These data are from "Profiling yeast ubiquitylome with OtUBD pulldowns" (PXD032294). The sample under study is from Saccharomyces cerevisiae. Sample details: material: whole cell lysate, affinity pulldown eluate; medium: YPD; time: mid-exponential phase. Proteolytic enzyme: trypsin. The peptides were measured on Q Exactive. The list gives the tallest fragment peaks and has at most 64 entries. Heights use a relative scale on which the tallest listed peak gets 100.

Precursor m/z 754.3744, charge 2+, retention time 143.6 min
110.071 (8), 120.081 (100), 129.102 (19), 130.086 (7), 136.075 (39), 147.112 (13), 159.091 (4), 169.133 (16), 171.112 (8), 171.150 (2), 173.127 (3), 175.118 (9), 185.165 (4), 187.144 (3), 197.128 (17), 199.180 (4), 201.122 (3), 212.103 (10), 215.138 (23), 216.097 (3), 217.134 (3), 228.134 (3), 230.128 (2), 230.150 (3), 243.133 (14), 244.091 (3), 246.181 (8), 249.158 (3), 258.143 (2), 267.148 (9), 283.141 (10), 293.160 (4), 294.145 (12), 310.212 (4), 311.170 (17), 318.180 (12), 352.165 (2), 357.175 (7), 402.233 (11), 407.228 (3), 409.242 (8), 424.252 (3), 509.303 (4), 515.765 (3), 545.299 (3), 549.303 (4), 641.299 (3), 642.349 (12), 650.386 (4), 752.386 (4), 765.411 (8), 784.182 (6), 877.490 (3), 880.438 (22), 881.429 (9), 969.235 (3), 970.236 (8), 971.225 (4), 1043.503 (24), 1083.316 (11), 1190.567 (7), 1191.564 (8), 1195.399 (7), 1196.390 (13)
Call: LGFFYN[+0.9840]DQLYVK
Estimated probability: 99%
Modified residues: deamidation on N6
Formula: C74H102N14O20
Protein: 26S proteasome regulatory subunit RPN7 (RPN7, Q06103)
Residues: 177-188
Neutral mass: 1506.734 Da
Interpreted peaks:
110.071 8 unassigned
120.081 100 F immonium
129.102 19 y1-18
130.086 7 y1-17
136.075 39 Y immonium
147.112 13 y1
159.091 4 unassigned
169.133 16 unassigned
171.112 8 b2
171.150 2 unassigned
173.127 3 unassigned
175.118 9 unassigned
185.165 4 unassigned
187.144 3 unassigned
197.128 17 unassigned
199.180 4 unassigned
201.122 3 unassigned
212.103 10 unassigned
215.138 23 unassigned
216.097 3 internal-DQ-28
217.134 3 unassigned
228.134 3 unassigned
230.128 2 unassigned
230.150 3 unassigned
243.133 14 unassigned
244.091 3 internal-DQ
246.181 8 y2
249.158 3 unassigned
258.143 2 unassigned
267.148 9 unassigned
283.141 10 unassigned
293.160 4 unassigned
294.145 12 unassigned
310.212 4 unassigned
311.170 17 unassigned
318.180 12 b3
352.165 2 internal-GFF
357.175 7 internal-DQL
402.233 11 unassigned
407.228 3 unassigned
409.242 8 y3
424.252 3 unassigned
509.303 4 unassigned
515.765 3 unassigned
545.299 3 unassigned
549.303 4 unassigned
641.299 3 unassigned
642.349 12 unassigned
650.386 4 y5
752.386 4 unassigned
765.411 8 y6
784.182 6 unassigned
877.490 3 unassigned
880.438 22 y7
881.429 9 unassigned
969.235 3 unassigned
970.236 8 unassigned
971.225 4 unassigned
1043.503 24 y8
1083.316 11 unassigned
1190.567 7 y9
1191.564 8 y9 isotope
1195.399 7 unassigned
1196.390 13 unassigned